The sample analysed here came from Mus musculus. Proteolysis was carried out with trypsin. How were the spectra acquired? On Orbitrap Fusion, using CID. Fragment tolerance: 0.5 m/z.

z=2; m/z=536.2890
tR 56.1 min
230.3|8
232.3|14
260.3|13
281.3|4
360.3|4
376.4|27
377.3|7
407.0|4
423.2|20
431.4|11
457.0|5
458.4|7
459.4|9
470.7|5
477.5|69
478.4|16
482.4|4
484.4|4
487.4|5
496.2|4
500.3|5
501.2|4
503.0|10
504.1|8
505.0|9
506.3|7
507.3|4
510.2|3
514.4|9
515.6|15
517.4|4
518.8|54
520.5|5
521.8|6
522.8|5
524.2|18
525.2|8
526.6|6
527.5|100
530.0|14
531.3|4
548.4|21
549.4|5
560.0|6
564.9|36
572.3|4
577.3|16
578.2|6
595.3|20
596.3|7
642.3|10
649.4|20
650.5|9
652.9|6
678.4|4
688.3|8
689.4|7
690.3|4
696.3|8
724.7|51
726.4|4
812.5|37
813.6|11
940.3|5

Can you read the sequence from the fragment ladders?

The 2+ precursor at m/z 536.2890 corresponds to a neutral mass of 1070.563 Da.

y ladder (C-terminus first), start = water + proton (19.018):
y1 376.4: +357.4 = K(+229.16)
y2 477.5: +101.1 = T
y3 548.4: +70.9 = A
y4 649.4: +101.0 = T
y5 812.5: +163.1 = Y
The last y ion falls 259.1 short of MH+, which corresponds to possibly C(+57.02) + V, or M + Q

Take a proton (1.007) as the start and read the b series from the N-terminus:
b2 260.3: +259.3 = possibly C(+57.02) + V, or M + Q
b3 423.2: +162.9 = Y
b4 524.2: +101.0 = T
b5 595.3: +71.1 = A
b6 696.3: +101.0 = T
The last b ion falls 357.3 short of MH+ minus water, which corresponds to K(+229.16)

Sequence with mass gaps: [gap 259.3]YTATK(tmt).

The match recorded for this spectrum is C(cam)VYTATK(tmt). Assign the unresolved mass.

C(cam)V accounts for the 259.3 gap (calc. 259.099).
Total: 1070.563 Da calculated, 1070.563 Da from the precursor.

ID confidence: 98%
Ions assigned: parent-18^2 = 527.5 | y2 = 477.5 | y5 = 812.5 | y1 = 376.4 | y3 = 548.4 | b5 = 595.3 | b3 = 423.2 | y4 = 649.4 | b4 = 524.2 | y2+i = 478.4 | b5-18 = 577.3 | a2 = 232.3 | b2 = 260.3 | y5+i = 813.6 | y4+i = 650.5 | y2-18 = 459.4 | b6 = 696.3 | b4+i = 525.2 | y1+i = 377.3 | b5+i = 596.3 | b4-18 = 506.3 | b5-18+i = 578.2 | y3+i = 549.4 | b6-18 = 678.4